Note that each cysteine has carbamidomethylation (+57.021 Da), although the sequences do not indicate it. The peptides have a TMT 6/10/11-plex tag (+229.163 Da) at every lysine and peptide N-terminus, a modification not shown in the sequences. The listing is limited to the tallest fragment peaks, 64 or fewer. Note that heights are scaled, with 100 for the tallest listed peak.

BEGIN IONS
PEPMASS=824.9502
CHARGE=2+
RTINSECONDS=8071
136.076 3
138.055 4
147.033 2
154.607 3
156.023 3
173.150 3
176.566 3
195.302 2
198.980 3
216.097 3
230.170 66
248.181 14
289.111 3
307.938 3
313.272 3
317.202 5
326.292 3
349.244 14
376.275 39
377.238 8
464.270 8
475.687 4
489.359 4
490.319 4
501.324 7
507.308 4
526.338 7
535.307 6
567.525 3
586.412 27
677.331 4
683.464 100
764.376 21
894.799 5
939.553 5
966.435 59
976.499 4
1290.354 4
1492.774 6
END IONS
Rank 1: FSAGGDSDPPLK, probability 99%
Modifications: only the fixed ones; Calculated monoisotopic mass: 1647.8874 Da; Bond coverage: 8 of 11; Taxon: Homo sapiens
Ion assignments: 216.097 int(SAG), 230.170 cleaved tag, 349.244 a1, 376.275 y1, 377.238 b1, 464.270 b2, 489.359 y2, 507.308 a3, 535.307 b3, 586.412 y3, 683.464 y4, 764.376 b6, 966.435 b8

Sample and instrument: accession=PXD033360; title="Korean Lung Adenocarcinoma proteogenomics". The analysed material came from Homo sapiens. Experimental condition: material: lung tissue; clinical group: never-smoker lung adenocarcinoma without EGFR or ALK alteration; extract: tryptic peptides, high-pH reversed-phase fraction, global proteome; fraction: 18. Protease used: trypsin. These are HCD spectra acquired on Q Exactive.